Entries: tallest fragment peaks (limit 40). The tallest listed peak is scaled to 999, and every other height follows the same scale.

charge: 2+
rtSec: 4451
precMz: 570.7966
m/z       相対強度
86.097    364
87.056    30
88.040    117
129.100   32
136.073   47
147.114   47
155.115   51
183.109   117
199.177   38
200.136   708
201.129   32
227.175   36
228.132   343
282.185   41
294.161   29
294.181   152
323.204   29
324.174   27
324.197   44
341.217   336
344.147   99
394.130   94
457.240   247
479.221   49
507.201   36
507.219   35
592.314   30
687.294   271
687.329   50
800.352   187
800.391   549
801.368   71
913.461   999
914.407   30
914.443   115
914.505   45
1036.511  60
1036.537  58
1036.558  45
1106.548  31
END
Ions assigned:
147.114 y1 +K
294.181 y2 +F
457.240 y3 +Y
687.294 y5 +DD
344.147 y5++
800.391 y6 +L
913.461 y7 +L
228.132 b2 +NL
341.217 b3 +L
129.100 y1-H2O
323.204 b3-H2O
324.197 b3-NH3
87.056 a1
200.136 a2
199.177 int. LL-CO
227.175 int. LL
507.201 int. LDDY
86.097 imm(L/I)
88.040 imm(D)
136.073 imm(Y)
Match: NLLLDDYFK - almost certain, 99%
Modifications: none
Theoretical neutral mass: 1139.5863 Da
Precursor error: -6.7 ppm
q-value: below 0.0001
Protein match: 6-phosphogluconate dehydrogenase, decarboxylating (Lreu_1766, A5VMD1)
Location: 394-402
Observed mass: 1139.579 Da
Residues the ladder does not order: N1-L2

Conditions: The sample: organism: Lactobacillus reuteri; strain: ATCC 23272; material: cell pellet; time: 60 h growth; medium: MRS broth, anaerobic. Proteolytic enzyme: trypsin. MS used: TripleTOF 5600.